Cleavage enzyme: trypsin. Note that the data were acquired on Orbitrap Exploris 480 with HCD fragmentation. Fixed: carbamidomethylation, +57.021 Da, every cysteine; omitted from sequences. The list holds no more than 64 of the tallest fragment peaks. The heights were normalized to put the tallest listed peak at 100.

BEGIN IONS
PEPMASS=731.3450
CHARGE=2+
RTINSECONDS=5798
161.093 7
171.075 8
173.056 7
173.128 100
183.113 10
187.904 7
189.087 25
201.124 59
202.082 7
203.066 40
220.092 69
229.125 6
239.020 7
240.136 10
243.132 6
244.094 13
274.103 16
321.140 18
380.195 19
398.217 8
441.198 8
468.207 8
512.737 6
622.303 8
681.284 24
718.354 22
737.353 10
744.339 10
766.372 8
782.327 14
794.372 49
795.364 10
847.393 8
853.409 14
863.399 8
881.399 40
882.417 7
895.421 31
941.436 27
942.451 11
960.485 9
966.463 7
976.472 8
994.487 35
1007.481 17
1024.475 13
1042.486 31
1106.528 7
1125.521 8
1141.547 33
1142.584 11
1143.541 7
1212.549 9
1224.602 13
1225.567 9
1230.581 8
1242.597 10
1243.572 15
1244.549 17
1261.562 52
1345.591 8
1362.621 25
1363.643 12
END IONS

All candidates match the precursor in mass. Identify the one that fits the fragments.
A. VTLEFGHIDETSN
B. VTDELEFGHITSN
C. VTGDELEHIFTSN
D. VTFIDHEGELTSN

Answer: C

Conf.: confident
Matched peaks: 161.093: int TS-CO | 171.075: int TS-H2O | 173.056: int GD | 173.128: a2 | 183.113: b2-H2O | 189.087: int TS | 201.124: b2 | 202.082: y2-H2O | 203.066: y2-NH3 | 220.092: y2 | 240.136: b3-H2O | 243.132: int EL | 274.103: int TGD | 321.140: y3 | 380.195: int LEH | 398.217: int HIF | 441.198: b8++ | 468.207: y4 | 718.354: y6 | 744.339: b7 | 847.393: y7 | 853.409: a8 | 863.399: b8-H2O | 881.399: b8 | 942.451: y8-H2O | 960.485: y8 | 976.472: b9-H2O | 994.487: b9 | 1141.547: b10 | 1224.602: b11-H2O | 1242.597: b11 | 1243.572: y11-H2O | 1244.549: y11-NH3 | 1261.562: y11 | 1345.591: y12-NH3 | 1362.621: y12